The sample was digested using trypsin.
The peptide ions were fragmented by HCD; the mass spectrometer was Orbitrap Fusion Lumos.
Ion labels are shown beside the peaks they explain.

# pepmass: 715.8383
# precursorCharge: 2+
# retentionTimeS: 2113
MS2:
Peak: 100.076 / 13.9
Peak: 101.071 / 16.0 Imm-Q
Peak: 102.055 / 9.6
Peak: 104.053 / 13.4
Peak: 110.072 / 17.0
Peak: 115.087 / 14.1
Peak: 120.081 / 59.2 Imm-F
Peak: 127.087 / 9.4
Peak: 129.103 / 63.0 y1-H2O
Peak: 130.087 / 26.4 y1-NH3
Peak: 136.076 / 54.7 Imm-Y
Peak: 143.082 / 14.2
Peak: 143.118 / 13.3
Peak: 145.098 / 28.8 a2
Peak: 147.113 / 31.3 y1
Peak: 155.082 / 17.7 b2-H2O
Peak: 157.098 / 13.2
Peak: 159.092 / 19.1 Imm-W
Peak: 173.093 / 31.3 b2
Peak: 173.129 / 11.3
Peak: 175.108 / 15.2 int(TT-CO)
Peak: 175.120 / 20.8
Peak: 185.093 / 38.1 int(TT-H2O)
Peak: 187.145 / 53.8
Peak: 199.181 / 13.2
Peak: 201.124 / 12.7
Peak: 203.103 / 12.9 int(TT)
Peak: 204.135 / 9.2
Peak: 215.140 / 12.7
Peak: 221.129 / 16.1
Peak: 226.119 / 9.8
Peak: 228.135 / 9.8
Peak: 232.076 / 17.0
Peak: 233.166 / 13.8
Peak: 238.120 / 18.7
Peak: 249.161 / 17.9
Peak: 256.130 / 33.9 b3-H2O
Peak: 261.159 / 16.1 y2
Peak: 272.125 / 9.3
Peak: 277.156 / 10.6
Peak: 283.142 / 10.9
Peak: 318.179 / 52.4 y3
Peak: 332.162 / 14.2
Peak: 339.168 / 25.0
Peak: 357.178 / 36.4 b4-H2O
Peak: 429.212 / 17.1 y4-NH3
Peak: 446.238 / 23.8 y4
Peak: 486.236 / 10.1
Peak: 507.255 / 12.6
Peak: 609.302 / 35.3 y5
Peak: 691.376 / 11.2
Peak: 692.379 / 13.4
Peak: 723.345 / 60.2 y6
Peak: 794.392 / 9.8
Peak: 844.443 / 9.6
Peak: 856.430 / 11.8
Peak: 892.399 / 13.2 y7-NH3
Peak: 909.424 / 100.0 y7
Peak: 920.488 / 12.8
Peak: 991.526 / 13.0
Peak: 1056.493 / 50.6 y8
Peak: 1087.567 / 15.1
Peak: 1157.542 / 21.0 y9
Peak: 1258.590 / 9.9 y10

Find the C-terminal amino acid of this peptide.
Lysine (K)

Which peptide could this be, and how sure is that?
ATTTFWNYQGNK
Confidence: 99%

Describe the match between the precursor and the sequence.
The expected m/z is 715.8386, making the error -0.4 ppm.

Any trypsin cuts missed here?
Missed cleavages: none.

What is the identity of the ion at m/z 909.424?
The peak at m/z 909.424 is y7: the last 7 residues (WNYQGNK), charge 1+.

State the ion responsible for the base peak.
m/z 909.424 is identified as y7, representing the last 7 residues (WNYQGNK), charge 1+.